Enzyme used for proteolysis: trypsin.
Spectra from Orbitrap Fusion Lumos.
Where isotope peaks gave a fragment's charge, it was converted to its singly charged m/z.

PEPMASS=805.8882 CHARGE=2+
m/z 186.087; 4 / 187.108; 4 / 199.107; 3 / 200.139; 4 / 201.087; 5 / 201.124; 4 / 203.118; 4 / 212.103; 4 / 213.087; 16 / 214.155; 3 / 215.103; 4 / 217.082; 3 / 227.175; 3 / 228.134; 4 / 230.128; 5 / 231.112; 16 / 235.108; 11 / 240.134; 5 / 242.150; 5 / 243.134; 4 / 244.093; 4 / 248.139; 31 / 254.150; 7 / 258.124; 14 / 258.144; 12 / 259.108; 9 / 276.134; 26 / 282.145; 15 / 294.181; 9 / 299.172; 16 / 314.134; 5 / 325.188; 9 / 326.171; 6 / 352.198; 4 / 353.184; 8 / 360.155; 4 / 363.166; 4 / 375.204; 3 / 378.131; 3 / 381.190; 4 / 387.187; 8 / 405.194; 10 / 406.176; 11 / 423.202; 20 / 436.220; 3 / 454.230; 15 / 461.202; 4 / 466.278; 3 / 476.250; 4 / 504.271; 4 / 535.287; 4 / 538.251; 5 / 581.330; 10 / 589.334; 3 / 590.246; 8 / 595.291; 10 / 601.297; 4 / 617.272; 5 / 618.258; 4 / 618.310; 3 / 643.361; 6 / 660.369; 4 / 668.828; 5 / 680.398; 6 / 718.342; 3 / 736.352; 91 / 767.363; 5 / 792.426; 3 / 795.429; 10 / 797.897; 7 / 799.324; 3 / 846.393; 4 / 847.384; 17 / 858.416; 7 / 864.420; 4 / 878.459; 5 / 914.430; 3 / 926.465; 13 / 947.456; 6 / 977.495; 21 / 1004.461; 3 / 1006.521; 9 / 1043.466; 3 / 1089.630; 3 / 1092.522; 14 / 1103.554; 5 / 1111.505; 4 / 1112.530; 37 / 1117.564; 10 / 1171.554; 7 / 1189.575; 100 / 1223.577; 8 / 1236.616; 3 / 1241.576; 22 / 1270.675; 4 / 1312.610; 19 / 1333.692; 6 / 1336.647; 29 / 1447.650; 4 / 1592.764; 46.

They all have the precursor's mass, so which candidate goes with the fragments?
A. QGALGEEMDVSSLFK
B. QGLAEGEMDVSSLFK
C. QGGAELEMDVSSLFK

B - QGLAEGEMDVSSLFK.

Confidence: near certain, 99%
Peaks accounted for: y10+ (1112.530) | y11+ (1241.576) | y12+ (1312.610) | b3+ (299.172) | b3-NH3+ (282.145) | y8+ (926.465) | y5+ (581.330) | y7+ (795.429) | y2+ (294.181) | b4-NH3+ (353.184) | y6+ (680.398) | b2+ (186.087) | b14-NH3+ (1447.650) | b4-H2O+ (352.198) | b8-NH3+ (799.324)